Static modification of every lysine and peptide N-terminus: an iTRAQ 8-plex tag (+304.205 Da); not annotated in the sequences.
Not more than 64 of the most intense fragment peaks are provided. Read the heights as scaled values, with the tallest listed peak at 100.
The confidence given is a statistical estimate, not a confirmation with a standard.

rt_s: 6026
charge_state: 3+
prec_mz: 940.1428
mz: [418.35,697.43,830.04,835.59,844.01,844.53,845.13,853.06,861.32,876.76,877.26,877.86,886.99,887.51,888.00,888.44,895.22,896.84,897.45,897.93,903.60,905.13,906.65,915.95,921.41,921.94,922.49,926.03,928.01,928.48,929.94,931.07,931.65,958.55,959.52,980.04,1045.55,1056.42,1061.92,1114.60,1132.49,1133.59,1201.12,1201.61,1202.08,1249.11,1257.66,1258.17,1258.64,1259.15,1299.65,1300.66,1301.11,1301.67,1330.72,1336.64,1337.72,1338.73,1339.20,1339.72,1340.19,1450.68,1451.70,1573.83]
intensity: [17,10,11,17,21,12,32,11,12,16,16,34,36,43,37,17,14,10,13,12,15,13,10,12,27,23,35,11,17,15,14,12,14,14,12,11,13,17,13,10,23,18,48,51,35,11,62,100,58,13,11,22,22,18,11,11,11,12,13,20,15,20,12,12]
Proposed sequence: ISSSKGSLGGGFSSGGFSGGSFSR (90%)
PTMs: only the fixed ones | Calculated mass: 2817.4507 Da | Precursor mass error: -15.6 ppm | Bonds covered: 6 of 23 | Protein: Keratin, type I cytoskeletal 10 (KRT10, P13645) | Position in protein: 36-59 | Precursor neutral mass: 2817.407 Da | Residues whose order the peaks leave open: S2-L8, G11-F12, G15-R24
Matched peaks: y23^2 (1201.12); b13^2 (887.51); b14-18^2 or b14-17^2 (922.49); y12 (1132.49); b12^2 (844.01); y16 (1450.68); b1 (418.35); y10 (958.55); y11 (1045.55); y16 13C (1451.70); y14 (1336.64); y14 13C (1337.72); y7 or y15^2 (697.43)

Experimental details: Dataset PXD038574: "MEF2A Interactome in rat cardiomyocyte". Species sampled: Rattus norvegicus. Sample conditions: strain: Sprague Dawley; material: primary neonatal cardiomyocytes; treatment: anti-Flag immunoprecipitation; medium: DMEM/F12 with 10% fetal bovine serum; mixed conditions: 3 Flag-MEF2A transfected and 3 non-transfected control IPs. The sample was digested using trypsin. Note that the data were acquired on Orbitrap Fusion with CID fragmentation. Fragment m/z values are accurate only to about 0.5.